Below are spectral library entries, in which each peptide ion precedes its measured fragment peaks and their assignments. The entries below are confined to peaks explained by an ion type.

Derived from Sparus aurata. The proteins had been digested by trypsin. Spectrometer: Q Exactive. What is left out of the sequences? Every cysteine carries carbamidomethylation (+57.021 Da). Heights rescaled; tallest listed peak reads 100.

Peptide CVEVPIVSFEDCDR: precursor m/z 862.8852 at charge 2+
133.043	7	a(1)
175.119	9	y(1)
197.129	3	int. VP
201.123	7	int. VE-CO
229.118	5	int. VE
232.111	54	a(2)
260.106	46	b(2)
371.137	6	b(3)-H2O
389.148	95	b(3)
450.175	12	y(3)
460.221	7	a(4)
488.217	11	b(4)
841.307	5	y(6)
928.346	27	y(7)
1027.411	15	y(8)
1140.503	5	y(9)
1219.538	4	y(10)-H2O
1220.529	5	y(10)-NH3
1237.548	100	y(10)
1336.614	10	y(11)
1465.659	8	y(12)
Probability correct: 99%

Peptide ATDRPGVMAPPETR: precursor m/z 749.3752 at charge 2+
175.119	25	y(1)
276.166	100	y(2)
444.220	37	b(4)
582.288	23	y(5)-NH3
599.312	20	y(5)
605.819	42	y(11)(2+)
670.359	15	y(6)
740.871	18	prec-NH3(2+)
801.386	13	y(7)
871.449	12	a(9)
899.436	23	b(9)
1054.534	50	y(10)
1222.582	42	b(12)
Probability correct: 99%

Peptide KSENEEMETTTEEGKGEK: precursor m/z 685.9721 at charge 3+
147.114	29	y(1)
213.088	18	int. ET-H2O
231.099	29	int. ET
261.092	19	int. EM
316.117	14	int. EEG
333.178	43	y(3)
439.218	24	y(8)(2+)
518.295	51	y(5)
647.338	45	y(6)
700.286	21	b(6)-NH3
717.309	86	b(6)
758.371	22	y(7)-H2O
776.382	67	y(7)
831.329	16	b(7)-NH3
848.347	84	b(7)
859.422	16	y(8)-H2O
877.430	100	y(8)
960.368	14	b(8)-NH3
977.390	83	b(8)
978.479	71	y(9)
1060.429	16	b(9)-H2O
1078.442	28	b(9)
1079.529	60	y(10)
1208.569	17	y(11)
Probability correct: 99%